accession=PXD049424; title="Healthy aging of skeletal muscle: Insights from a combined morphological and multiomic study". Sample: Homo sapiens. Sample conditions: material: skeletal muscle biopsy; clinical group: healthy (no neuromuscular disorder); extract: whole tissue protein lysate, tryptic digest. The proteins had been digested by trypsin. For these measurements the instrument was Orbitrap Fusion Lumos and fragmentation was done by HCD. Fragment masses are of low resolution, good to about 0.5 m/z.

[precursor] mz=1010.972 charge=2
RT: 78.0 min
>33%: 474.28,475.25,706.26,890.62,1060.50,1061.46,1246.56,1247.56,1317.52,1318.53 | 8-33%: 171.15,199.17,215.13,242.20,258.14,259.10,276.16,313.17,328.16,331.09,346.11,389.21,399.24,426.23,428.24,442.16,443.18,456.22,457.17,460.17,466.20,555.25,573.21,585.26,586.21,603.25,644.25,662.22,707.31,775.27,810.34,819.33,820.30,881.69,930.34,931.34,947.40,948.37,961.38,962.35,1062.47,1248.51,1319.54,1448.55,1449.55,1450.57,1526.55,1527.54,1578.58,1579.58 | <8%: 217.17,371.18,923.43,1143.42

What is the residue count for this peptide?
18 amino acid residues.

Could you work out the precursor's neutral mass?
Subtract 1.00728 from the m/z and multiply the result by 2: 2019.929 Da.

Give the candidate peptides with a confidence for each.
IGGSEEMAWLQICEPTEK
Chance of being right: 99%

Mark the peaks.
276.16 is y2 | 474.28 is y4 | 603.25 is y5 | 706.26 is y6 | 819.33 is y7 | 947.40 is y8 | 1060.50 is y9 | 1246.56 is y10 | 1317.52 is y11 | 1448.55 is y12 | 171.15 is b2 | 573.21 is b6 | 775.27 is b8 | 961.38 is b9 | 258.14 is y2-H2O | 456.22 is y4-H2O | 585.26 is y5-H2O | 930.34 is y8-NH3 | 426.23 is b5-H2O | 555.25 is b6-H2O | 475.25 is y4 isotope | 707.31 is y6 isotope | 820.30 is y7 isotope | 931.34 is y8-NH3 isotope

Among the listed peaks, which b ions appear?
b2, b6, b8 and b9.

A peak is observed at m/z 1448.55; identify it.
The annotation at m/z 1448.55 is y12, which stands for the last 12 residues (MAWLQICEPTEK), charge 1+.

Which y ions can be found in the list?
y2, y4, y5, y6, y7, y8, y9, y10, y11 and y12.

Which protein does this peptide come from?
Myomesin-2 (MYOM2, P54296), residues 1279 to 1296.